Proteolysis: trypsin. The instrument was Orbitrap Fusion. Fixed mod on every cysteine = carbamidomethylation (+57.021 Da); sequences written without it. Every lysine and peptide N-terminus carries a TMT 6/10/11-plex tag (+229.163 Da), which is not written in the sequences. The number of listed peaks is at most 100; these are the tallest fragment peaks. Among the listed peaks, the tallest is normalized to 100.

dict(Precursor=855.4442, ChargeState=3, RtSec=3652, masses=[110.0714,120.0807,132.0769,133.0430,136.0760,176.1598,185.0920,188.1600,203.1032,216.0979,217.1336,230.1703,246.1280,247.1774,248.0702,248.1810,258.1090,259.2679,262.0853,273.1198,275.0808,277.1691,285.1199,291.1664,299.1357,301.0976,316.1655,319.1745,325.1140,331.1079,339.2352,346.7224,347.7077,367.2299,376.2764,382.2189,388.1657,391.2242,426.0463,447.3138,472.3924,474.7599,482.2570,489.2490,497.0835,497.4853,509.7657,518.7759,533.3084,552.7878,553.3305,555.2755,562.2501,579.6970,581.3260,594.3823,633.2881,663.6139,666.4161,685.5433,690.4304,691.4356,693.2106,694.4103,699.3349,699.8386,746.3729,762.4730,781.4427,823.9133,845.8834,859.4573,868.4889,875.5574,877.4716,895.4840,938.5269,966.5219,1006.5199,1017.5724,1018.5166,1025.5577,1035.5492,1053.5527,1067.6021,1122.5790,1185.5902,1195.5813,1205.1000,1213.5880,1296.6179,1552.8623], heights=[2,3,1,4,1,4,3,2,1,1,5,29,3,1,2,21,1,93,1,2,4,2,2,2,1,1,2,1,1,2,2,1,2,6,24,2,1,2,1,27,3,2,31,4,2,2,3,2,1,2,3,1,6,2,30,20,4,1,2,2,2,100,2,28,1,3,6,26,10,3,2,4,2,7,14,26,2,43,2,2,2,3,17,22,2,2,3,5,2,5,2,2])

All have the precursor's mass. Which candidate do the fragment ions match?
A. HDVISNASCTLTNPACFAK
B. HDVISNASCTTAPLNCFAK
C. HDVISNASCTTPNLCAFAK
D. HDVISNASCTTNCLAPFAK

Answer: D
Compare the matched b and y ions: 16 for A, 15 for B, 16 for C and 18 for D.

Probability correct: 0.90
Peaks accounted for:
376.28	y1
447.31	y2
594.38	y3
691.44	y4
762.47	y5
875.56	y6
367.23	b1
482.26	b2
581.33	b3
291.17	b3++
694.41	b4
347.71	b4++
781.44	b5
391.22	b5++
895.48	b6
966.52	b7
1053.55	b8
1213.59	b9
382.22	b5-H2O++
877.47	b6-H2O
474.76	b7-H2O++
1035.55	b8-H2O
1195.58	b9-H2O
1296.62	b10-H2O
699.33	b11-H2O++
339.24	a1
553.33	a3
666.42	a4
938.53	a7
1025.56	a8
1185.59	a9
185.09	TT-H2O internal
203.10	TT internal
216.10	TN internal
248.07	SC internal
262.09	CT internal
273.12	SNA internal
275.08	NC internal
316.17	APF internal
388.17	NCL internal
110.07	imm H
120.08	imm F
133.04	imm C(cam)
230.17	intact tag